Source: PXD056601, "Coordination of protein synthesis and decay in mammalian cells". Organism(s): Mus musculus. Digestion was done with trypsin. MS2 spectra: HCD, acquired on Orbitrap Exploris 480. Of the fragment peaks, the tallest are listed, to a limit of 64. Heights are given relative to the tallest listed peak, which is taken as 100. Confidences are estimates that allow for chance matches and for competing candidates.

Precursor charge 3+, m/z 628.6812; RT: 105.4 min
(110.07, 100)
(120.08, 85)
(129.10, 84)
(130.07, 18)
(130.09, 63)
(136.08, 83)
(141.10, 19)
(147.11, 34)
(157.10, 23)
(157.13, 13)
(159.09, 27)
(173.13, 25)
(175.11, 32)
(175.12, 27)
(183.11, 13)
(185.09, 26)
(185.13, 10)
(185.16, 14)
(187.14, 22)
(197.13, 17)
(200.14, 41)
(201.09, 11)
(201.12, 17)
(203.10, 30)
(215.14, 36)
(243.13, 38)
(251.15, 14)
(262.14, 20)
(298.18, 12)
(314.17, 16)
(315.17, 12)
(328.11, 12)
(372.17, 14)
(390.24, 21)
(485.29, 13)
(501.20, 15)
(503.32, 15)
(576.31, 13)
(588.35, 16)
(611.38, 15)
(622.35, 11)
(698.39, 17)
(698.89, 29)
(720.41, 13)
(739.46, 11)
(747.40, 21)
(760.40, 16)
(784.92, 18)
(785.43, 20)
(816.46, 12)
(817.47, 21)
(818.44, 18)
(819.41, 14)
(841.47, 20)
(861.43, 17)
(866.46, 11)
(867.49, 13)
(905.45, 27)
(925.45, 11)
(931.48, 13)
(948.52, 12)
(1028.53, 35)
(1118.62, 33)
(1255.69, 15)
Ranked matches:
1. TTIEAIHGLMSQVIKDK | 99%
Calculated monoisotopic mass: 1883.0186 Da | Matched intensity: 41%
Ions assigned:
imm H 110.07
y1-H2O 129.10
y1-NH3 130.09
y1 147.11
a2 175.11
b2-H2O 185.09
b2 203.10
y2 262.14
b3-H2O 298.18
int. IEA 314.17
int. SQV 315.17
y3 390.24
y4 503.32
y13++ 720.41
y14++ 784.92
y14++ iso1 785.43
y7 817.47
y15++ 841.47
y8-NH3 931.48
y8 948.52
y10 1118.62
y11 1255.69